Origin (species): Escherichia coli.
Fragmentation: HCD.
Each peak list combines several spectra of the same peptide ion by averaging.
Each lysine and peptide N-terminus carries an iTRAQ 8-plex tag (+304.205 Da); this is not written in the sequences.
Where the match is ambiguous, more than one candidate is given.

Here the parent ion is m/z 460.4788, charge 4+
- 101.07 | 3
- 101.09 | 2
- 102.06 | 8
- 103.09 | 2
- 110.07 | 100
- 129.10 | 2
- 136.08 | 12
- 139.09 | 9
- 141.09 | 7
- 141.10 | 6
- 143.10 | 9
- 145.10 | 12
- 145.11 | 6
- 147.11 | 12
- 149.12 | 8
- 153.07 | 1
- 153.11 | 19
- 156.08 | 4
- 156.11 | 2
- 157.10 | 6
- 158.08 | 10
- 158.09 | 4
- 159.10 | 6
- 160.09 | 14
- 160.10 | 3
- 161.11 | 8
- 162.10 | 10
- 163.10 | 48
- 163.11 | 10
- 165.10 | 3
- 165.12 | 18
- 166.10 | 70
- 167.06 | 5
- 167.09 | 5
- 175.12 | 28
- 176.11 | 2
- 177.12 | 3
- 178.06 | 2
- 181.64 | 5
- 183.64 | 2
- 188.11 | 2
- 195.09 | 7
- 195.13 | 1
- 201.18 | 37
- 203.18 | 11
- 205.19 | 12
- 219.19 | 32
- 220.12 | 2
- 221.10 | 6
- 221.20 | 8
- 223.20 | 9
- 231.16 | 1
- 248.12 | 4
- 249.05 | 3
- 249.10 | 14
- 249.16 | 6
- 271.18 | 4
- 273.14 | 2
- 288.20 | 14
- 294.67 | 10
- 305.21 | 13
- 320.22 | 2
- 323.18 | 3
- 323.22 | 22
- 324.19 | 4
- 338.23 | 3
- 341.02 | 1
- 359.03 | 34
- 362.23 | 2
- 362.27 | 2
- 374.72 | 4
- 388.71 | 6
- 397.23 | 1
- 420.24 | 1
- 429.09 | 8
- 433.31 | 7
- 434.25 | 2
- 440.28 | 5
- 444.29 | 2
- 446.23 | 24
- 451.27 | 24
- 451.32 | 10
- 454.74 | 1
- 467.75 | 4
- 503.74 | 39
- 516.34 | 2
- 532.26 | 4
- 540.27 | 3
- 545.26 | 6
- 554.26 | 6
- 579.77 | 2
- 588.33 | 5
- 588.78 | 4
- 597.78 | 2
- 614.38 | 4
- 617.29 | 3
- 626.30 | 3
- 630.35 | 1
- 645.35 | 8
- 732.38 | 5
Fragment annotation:
175.12 → y1
288.20 → y2
451.27 → y3
588.33 → y4
294.67 → y4++
645.35 → y5
323.18 → y5++
732.38 → y6
231.16 → b1++
324.19 → b3++
388.71 → b4++
446.23 → b5++
503.74 → b6++
554.26 → b7++
597.78 → b8++
626.30 → b9++
158.09 → y1-NH3
271.18 → y2-NH3
434.25 → y3-NH3
630.35 → b3-NH3
545.26 → b7-H2O++
588.78 → b8-H2O++
617.29 → b9-H2O++
102.06 → imm(E)
110.07 → imm(H)
136.08 → imm(Y)
305.21 → intact tag
Assignment: RGEEDDTSGHYLR
Confidence: confident, 99%
Competing matches: n/a
Formula: C69[13C]7H119N24[15N]O28
Monoisotopic mass: 1837.8862 Da
Explained intensity: 36%
Cleavages seen: 11 of 12
From protein: Molybdenum cofactor biosynthesis protein B (moaB, P0AEZ9)
Residues the ladder does not order: G2-E3